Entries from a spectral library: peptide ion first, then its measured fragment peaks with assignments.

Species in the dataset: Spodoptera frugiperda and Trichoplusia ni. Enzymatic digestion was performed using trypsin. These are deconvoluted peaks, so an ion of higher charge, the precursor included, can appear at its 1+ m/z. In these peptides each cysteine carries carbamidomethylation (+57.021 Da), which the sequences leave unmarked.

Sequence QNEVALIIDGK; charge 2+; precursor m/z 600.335
120.081 136
126.764 85
129.103 225 y1-H2O
136.076 128
147.113 113 y1
159.092 140
171.638 96
175.118 126
187.145 120
204.134 489 y2
214.120 108
226.083 261 b2-NH3
243.111 123 b2
319.162 681 y3
327.131 183
355.125 734 b3-NH3
372.153 173 b3
391.163 155
414.235 145 y4-H2O
432.245 623 y4
435.386 117
445.486 123
454.194 232 b4-NH3
545.332 157 y5
591.338 259 parent-H2O^2
637.325 193 b6-H2O
658.416 380 y6
729.453 999 y7
822.409 185
828.517 191 y8
985.451 160
Reliability: 99%